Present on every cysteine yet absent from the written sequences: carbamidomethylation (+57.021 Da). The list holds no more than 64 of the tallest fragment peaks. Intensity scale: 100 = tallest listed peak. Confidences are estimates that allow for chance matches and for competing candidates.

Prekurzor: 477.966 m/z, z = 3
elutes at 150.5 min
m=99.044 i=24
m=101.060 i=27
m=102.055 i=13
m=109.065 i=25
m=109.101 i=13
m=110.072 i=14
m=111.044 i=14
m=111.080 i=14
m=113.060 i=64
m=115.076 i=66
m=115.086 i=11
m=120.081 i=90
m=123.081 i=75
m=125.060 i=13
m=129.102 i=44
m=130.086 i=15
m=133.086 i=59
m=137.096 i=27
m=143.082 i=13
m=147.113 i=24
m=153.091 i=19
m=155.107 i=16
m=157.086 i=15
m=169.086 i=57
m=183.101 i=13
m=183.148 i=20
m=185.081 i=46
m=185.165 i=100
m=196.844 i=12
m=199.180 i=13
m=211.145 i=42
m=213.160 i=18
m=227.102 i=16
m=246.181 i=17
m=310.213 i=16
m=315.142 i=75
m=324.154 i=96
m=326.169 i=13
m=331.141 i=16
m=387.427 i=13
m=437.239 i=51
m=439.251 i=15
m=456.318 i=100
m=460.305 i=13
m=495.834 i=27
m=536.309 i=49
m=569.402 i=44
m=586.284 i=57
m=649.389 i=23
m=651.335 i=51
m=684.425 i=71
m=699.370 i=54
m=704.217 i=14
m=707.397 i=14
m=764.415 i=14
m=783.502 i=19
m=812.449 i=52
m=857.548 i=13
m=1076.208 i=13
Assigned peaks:
147.113: y1 +K
246.181: y2 +V
456.318: y4 +PL
569.402: y5 +L
684.425: y6 +D
783.502: y7 +V
213.160: b2 +VL
310.213: b3 +P
536.309: b5 +PE
649.389: b6 +L
129.102: y1-18
130.086: y1-17
185.165: a2
324.154: int. PPE
326.169: int. DLP
437.239: int. LPPE
651.335: int. PPELVD
102.055: immonium E
Top hit: VLPPELVDLPLVK
P(correct): 99%
Mods: none; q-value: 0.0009; From protein: Leucine-rich repeat and calponin homology domain-containing protein 1 (Lrch1, P62046); Position in protein: 215-227; Species: Mus musculus; Order not fixed by the main ion series: V1-L2, P4-E5, P10-L11

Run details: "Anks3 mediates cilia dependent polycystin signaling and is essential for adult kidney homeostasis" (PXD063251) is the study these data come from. Source species: Mus musculus. Recorded for this sample: strain: Pkd1 flox/flox; Pax8rtTA; TetOCre; material: primary kidney cell culture; extract: anti-Anks3 immunoprecipitate, 75 kDa gel band. Digestion enzyme: trypsin. Spectra from Q Exactive Plus.